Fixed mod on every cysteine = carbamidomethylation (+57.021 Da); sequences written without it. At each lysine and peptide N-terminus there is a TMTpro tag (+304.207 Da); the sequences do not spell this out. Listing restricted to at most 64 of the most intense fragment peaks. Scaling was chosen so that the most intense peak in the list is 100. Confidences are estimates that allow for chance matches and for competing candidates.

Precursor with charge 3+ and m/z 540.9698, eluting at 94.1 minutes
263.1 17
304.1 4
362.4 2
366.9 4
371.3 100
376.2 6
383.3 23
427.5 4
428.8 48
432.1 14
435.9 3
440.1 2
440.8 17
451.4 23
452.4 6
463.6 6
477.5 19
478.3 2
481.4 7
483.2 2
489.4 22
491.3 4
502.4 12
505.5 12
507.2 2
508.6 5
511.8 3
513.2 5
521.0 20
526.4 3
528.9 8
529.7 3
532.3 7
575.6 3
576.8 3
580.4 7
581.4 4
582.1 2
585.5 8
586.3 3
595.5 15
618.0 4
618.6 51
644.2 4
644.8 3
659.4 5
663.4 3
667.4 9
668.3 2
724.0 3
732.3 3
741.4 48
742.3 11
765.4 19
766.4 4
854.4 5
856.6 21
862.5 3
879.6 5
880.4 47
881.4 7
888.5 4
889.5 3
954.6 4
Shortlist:
#1 AELFDPVIQER (very high, 99%)
Modifications: only the fixed ones; Bond coverage: 8 of 10; Protein's organism: Mus musculus; Specificity: one end was not made by the enzyme; Order not shown by the fragments: V7-I8, E10-R11
Assignments:
304.1 y2
741.4 y6
371.3 y6²⁺
856.6 y7
428.8 y7²⁺
502.4 y8²⁺
376.2 b1
505.5 b2
618.6 b3
765.4 b4
383.3 b4²⁺
880.4 b5
440.8 b5²⁺
489.4 b6²⁺
595.5 b8²⁺
432.1 y3 or b5-H2O²⁺
742.3 y6+i
766.4 b4+i
881.4 b5+i

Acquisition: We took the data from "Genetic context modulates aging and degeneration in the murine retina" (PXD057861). Sample source (organism): Mus musculus. Recorded for this sample: material: retina; mixed conditions: nine mouse strains at 4, 12 and 18 months, both sexes, plus pooled carrier channel. Protein cleavage by trypsin. MS2 spectra: CID, acquired on Orbitrap Eclipse. Fragment tolerance: 0.5 m/z.